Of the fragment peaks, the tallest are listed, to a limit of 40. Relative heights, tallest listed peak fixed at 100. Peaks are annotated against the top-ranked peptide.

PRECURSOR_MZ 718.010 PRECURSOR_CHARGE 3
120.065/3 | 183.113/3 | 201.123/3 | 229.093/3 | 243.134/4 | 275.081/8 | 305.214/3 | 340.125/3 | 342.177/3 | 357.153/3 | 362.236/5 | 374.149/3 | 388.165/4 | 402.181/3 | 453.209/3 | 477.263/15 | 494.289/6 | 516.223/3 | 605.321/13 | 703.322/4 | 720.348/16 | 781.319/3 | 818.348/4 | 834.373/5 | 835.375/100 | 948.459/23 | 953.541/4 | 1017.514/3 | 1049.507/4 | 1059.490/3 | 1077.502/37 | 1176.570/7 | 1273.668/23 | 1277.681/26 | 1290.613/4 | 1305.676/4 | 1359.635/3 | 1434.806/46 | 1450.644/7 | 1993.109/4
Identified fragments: y1 120.065, b1 362.236, b2 477.263, b3 605.321, b4 720.348, b5 835.375, b6 948.459, b7 1077.502, b8 1176.570, b9 1290.613, b10 1450.644, b4-NH3 703.322, b5-NH3 818.348, b7-H2O 1059.490, a7 1049.507, internal-NN 229.093, internal-LE 243.134, internal-NC[Carbamidomethyl] 275.081, internal-NNL 342.177, internal-QNN 357.153, internal-VNC[Carbamidomethyl] 374.149, internal-NC[Carbamidomethyl]L 388.165, internal-C[Carbamidomethyl]LQ 402.181, internal-NC[Carbamidomethyl]LQ 516.223, cleaved tag 305.214
Assignment: [TMTpro]-GDQDDLEVNC[Carbamidomethyl]LQNNLT (almost certain)
Mods: a TMTpro tag on the N-terminus and carbamidomethylation on C10
Chemical formula: C81[13C]7H143N23[15N]2O35S
Share of listed intensity explained: 67%
Backbone bonds with an ion: 11 of 15
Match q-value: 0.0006
Protein's organism: Rattus norvegicus
Precursor neutral mass: 2151.008 Da
Residues the ladder does not order: L11-L15

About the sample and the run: The sample derives from Rattus norvegicus. Recorded for this sample: material: hippocampus; time: aged (70 weeks old at start); tmt mix: ethanol gavage and water gavage rats; fraction: 5. The sample was digested using trypsin. MS instrument: Q Exactive HF.